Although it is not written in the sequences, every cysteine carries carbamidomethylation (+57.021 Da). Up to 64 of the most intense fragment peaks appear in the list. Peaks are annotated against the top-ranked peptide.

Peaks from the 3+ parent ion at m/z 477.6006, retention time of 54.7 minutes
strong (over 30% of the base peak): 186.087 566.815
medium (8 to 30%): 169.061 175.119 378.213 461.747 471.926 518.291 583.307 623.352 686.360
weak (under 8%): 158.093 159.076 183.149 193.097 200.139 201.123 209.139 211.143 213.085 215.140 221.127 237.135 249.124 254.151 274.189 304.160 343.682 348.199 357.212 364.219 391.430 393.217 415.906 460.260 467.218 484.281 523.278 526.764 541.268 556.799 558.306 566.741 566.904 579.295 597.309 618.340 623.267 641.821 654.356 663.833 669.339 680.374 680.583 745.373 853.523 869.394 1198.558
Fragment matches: 158.093 = a(2) | 169.061 = b(2)-NH3 | 175.119 = y(1) | 183.149 = int(LP-CO) | 186.087 = b(2) | 209.139 = int(HV-CO) | 211.143 = int(LP) | 237.135 = int(HV) | 304.160 = y(2) | 343.682 = y(5)^2 | 364.219 = b(7)-H2O^2 | 378.213 = b(4)-H2O | 393.217 = y(6)^2 | 415.906 = y(10)^3 | 460.260 = y(3) | 461.747 = y(7)^2 | 471.926 = precursor-NH3^3 | 518.291 = y(8)^2 | 558.306 = y(9)-NH3^2 | 566.815 = y(9)^2 | 623.352 = y(10)^2 | 669.339 = y(5)-NH3 | 680.374 = y(11)^2 | 686.360 = y(5)
Call: ANLPIHVPERER [near certain, 99%]
Calculated mass: 1429.7790 Da | Precursor mass error: +0.7 ppm | Protein match: Bifunctional chorismate mutase/prephenate dehydratase (pheA, O67085) | Protein positions: 39-50 | Neutral mass: 1429.780 Da | Order not fixed by the main ion series: P8-E9

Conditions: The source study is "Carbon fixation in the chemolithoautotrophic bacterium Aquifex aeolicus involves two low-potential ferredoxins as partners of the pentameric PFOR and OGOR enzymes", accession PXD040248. The sample comes from Aquifex aeolicus. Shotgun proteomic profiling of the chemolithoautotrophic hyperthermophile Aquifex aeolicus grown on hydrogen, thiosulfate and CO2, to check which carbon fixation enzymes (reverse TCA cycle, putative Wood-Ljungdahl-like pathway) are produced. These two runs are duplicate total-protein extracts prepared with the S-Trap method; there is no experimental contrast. Experimental condition: strain: VF5; material: cells; medium: SME mineral medium with H2/CO2 and thiosulfate; time: late exponential phase; extract: soluble fraction. Peptides were generated by digestion with trypsin. Mass spectrometer Q Exactive, fragmentation HCD.